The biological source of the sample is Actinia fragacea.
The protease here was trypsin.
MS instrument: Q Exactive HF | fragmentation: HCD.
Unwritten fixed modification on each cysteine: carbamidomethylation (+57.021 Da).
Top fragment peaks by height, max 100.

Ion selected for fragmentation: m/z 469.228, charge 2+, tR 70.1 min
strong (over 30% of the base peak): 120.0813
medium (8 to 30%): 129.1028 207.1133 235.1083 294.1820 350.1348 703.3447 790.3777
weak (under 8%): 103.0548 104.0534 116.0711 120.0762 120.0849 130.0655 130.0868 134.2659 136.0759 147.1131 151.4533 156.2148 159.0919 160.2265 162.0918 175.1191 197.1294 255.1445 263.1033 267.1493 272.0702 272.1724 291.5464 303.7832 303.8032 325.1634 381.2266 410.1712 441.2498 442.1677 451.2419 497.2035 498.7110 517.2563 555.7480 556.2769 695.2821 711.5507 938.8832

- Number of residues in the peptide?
  A total of 7 residues.

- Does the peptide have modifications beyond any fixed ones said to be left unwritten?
  No modifications to list.

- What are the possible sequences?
  FSFDFFK
Confidence: 0.99

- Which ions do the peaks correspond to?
  120.0813 (Imm-F); 129.1028 (y1-H2O); 130.0868 (y1-NH3); 147.1131 (y1); 207.1133 (a2); 235.1083 (b2); 263.1033 (int(FD)); 294.1820 (y2); 350.1348 (int(SFD)); 410.1712 (int(FDF)); 441.2498 (y3); 497.2035 (b4); 556.2769 (y4); 703.3447 (y5); 790.3777 (y6)

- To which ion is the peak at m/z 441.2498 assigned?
  The ion at m/z 441.2498 is y3, corresponding to the last 3 residues (FFK), charge 1+.

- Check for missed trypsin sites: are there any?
  There are none.